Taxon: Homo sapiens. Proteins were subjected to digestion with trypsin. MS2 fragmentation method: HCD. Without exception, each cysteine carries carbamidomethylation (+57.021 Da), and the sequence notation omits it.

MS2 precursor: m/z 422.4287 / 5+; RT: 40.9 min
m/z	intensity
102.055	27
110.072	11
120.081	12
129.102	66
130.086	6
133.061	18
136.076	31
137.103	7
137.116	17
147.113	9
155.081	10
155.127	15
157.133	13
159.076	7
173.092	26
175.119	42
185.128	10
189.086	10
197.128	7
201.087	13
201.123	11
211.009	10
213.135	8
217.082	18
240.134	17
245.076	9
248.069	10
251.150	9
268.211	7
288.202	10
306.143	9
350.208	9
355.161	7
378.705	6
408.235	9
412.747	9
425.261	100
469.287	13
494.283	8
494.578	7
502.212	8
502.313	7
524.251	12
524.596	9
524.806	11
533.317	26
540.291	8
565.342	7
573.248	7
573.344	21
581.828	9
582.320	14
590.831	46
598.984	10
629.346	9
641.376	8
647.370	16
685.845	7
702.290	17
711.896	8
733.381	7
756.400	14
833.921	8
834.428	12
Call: IAEKDEELDQLKRN[Deamidated]HLR
P(correct): 50%
Runners-up: IAEKDEEIDQLKRN[Deamidated]HIR (prob. 50%)
Leucine and isoleucine cannot be told apart here.
Observed mass: 2107.107 Da
Peak identities for the first candidate: 102.06 -> E immonium | 110.07 -> H immonium | 157.13 -> a(2) | 173.09 -> AE-CO internal | 175.12 -> y(1) | 185.13 -> b(2) | 201.09 -> AE internal | 213.14 -> y(3)++ | 217.08 -> DE-CO internal | 245.08 -> DE internal | 251.15 -> HL internal | 288.20 -> y(2) | 408.24 -> y(3)-NH3 | 412.75 -> y(6)++ | 425.26 -> y(3) | 469.29 -> y(7)++ | 502.21 -> EKDE internal | 524.81 -> y(8)-NH3++ | 533.32 -> y(8)++ | 540.29 -> y(4) | 581.83 -> y(9)-H2O++ | 582.32 -> y(9)-NH3++ | 590.83 -> y(9)++ | 598.98 -> y(14)+++ | 647.37 -> y(10)++ | 711.90 -> y(11)++ | 833.92 -> y(13)++ | 834.43 -> y(13)++ M+1